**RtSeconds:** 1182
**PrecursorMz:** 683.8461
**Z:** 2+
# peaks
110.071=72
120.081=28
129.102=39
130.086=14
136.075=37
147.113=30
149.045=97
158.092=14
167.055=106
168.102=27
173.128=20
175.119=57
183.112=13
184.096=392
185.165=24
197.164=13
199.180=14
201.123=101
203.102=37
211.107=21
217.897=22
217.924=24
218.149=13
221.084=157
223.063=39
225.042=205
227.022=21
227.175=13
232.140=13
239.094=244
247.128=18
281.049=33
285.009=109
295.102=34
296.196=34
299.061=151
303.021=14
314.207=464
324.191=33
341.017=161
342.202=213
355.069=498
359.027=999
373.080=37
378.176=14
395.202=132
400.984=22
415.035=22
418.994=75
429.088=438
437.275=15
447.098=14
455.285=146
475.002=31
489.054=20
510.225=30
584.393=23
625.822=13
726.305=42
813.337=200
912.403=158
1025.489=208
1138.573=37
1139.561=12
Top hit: K[Succinyl]LLVSSEDYGR
Estimated confidence: secure
Modified residues: succinylation on K1 | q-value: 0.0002 | From protein: Spectrin alpha chain, non-erythrocytic 1 (Sptan1, P16546) | Location: 1784-1794 | Organism: Mus musculus
Assigned peaks: immonium Y (136.075); y1-NH3 (158.092); y1 (175.119); a1 (201.123); y2 (232.140); a2 (314.207); b2-H2O (324.191); b2 (342.202); y3-NH3 (378.176); y3 (395.202); b3-H2O (437.275); b3 (455.285); y4 (510.225); y6 (726.305); y7 (813.337); y8 (912.403); y9 (1025.489); y10 (1138.573)

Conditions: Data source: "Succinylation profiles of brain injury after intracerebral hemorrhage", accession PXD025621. Biological source: Mus musculus. Brain tissue lysed in urea buffer with nicotinamide and trichostatin A, trypsin-digested, succinyllysine peptides enriched with antibody beads, C18 ZipTip desalting; EASY-nLC 1200 reverse-phase gradient, Q Exactive HF(-X) data-dependent HCD, label-free quantification. Sample details: strain: C57BL/6; material: brain tissue; treatment: sham (saline injection); time: 3 days after surgery; extract: succinyllysine-enriched peptides. Digest: trypsin. Data were collected with HCD fragmentation on Q Exactive HF.